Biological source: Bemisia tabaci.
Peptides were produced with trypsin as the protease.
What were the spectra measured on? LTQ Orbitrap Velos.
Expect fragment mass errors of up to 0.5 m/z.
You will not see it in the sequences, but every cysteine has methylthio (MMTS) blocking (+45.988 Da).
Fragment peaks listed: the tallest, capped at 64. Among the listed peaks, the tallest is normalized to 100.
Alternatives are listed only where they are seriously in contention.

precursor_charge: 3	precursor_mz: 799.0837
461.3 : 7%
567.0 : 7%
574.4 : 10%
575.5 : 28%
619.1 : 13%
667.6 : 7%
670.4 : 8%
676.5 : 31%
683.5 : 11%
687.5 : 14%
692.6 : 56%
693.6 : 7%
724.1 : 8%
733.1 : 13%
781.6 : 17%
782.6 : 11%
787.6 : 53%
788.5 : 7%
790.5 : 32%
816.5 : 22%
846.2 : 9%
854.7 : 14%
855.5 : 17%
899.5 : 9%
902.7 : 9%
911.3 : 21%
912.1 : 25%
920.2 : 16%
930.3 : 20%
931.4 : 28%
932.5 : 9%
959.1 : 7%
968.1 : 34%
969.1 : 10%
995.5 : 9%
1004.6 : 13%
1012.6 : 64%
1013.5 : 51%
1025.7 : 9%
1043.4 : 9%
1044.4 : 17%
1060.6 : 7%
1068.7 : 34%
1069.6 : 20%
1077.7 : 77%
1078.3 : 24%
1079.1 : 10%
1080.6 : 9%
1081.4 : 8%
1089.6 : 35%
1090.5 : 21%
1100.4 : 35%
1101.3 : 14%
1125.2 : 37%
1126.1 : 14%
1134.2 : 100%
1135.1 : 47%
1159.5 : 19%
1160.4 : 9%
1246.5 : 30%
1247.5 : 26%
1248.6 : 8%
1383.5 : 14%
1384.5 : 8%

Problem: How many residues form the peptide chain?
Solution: Residues: 21.

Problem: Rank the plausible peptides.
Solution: KLEGELQTLHSDLDELLNEAK
Assignment confidence: 99%

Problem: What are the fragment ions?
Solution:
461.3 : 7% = y4
567.0 : 7% = ?
574.4 : 10% = y5
575.5 : 28% = b10^2
619.1 : 13% = b11^2
667.6 : 7% = b12-H2O^2
670.4 : 8% = b6
676.5 : 31% = b12^2
683.5 : 11% = ?
687.5 : 14% = y6
692.6 : 56% = y12^2
693.6 : 7% = ?
724.1 : 8% = b13-H2O^2
733.1 : 13% = b13^2
781.6 : 17% = b14-H2O^2 or b7-NH3
782.6 : 11% = ?
787.6 : 53% = ?
788.5 : 7% = ?
790.5 : 32% = b14^2
816.5 : 22% = y7
846.2 : 9% = ?
854.7 : 14% = ?
855.5 : 17% = ?
899.5 : 9% = b8
902.7 : 9% = b16-H2O^2
911.3 : 21% = ?
912.1 : 25% = ?
920.2 : 16% = y16^2
930.3 : 20% = ?
931.4 : 28% = y8
932.5 : 9% = y8 13C
959.1 : 7% = b17-H2O^2
968.1 : 34% = b17^2
969.1 : 10% = ?
995.5 : 9% = b9-NH3
1004.6 : 13% = ?
1012.6 : 64% = b9
1013.5 : 51% = b9 13C
1025.7 : 9% = ?
1043.4 : 9% = ?
1044.4 : 17% = y9
1060.6 : 7% = ?
1068.7 : 34% = ?
1069.6 : 20% = ?
1077.7 : 77% = y19^2
1078.3 : 24% = ?
1079.1 : 10% = ?
1080.6 : 9% = b19-H2O^2
1081.4 : 8% = ?
1089.6 : 35% = b19^2
1090.5 : 21% = ?
1100.4 : 35% = ?
1101.3 : 14% = ?
1125.2 : 37% = b20^2
1126.1 : 14% = ?
1134.2 : 100% = y20^2
1135.1 : 47% = ?
1159.5 : 19% = y10
1160.4 : 9% = y10 13C
1246.5 : 30% = y11
1247.5 : 26% = y11 13C
1248.6 : 8% = ?
1383.5 : 14% = ?
1384.5 : 8% = ?

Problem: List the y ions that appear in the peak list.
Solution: y4, y5, y6, y7, y8, y9, y10, y11, y12, y16, y19 and y20.

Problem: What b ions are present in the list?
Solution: b6, b8, b9, b10, b11, b12, b13, b14, b17, b19 and b20.